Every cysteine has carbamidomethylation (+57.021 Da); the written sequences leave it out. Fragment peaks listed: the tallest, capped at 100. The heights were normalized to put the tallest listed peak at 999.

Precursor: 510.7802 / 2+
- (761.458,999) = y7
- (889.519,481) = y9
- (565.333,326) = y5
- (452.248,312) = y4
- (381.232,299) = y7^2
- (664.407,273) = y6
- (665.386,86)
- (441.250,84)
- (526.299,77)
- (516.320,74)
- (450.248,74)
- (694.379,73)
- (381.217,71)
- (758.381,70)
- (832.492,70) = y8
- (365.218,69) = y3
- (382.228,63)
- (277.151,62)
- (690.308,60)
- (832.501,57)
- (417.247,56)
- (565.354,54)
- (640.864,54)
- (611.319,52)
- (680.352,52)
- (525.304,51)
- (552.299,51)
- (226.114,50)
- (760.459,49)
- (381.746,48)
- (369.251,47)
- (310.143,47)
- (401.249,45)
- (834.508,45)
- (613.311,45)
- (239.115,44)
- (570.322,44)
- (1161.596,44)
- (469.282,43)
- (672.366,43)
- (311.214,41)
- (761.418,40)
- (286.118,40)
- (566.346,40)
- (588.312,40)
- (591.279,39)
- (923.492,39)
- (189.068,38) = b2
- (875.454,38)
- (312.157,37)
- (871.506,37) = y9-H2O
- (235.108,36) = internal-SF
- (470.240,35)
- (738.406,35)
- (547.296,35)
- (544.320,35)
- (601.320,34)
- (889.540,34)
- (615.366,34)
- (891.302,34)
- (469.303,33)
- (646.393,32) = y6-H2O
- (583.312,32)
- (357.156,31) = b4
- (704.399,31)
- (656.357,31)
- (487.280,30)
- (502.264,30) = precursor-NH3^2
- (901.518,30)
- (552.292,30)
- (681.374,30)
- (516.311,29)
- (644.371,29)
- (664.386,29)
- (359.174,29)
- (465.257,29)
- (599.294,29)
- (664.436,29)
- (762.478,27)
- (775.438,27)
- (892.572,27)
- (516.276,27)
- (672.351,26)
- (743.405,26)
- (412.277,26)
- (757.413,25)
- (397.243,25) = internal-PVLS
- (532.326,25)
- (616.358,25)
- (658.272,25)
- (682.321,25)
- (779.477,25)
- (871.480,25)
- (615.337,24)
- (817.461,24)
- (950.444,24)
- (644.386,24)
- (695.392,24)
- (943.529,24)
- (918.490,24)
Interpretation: MGAPVLSFAK
Estimated probability: 0.99
Alternative assignments: none
Chemical formula: C47H77N11O12S
Explained intensity: 47%
Bond coverage: 7 of 9
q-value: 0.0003
Protein: pyruvate synthase (NEF87_002875, A0ABY6HSU5)
Residues: 49-58
Taxon: Candidatus Lokiarchaeum
Observed mass: 1019.546 Da
Residues the ladder does not order: F8-K10

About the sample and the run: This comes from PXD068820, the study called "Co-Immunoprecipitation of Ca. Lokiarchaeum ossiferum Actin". The sample material stems from Candidatus Lokiarchaeum ossiferum. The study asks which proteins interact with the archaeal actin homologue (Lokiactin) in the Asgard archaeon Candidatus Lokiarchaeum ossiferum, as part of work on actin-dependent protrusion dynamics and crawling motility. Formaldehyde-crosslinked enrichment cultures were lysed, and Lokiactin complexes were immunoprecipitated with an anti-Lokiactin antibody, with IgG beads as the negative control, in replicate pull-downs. Experimental condition: material: formaldehyde-crosslinked cell lysate; treatment: IgG beads (control); extract: immunoprecipitation, on-bead digest. Digestion of the proteins employed trypsin. Mass spectrometer used: timsTOF HT.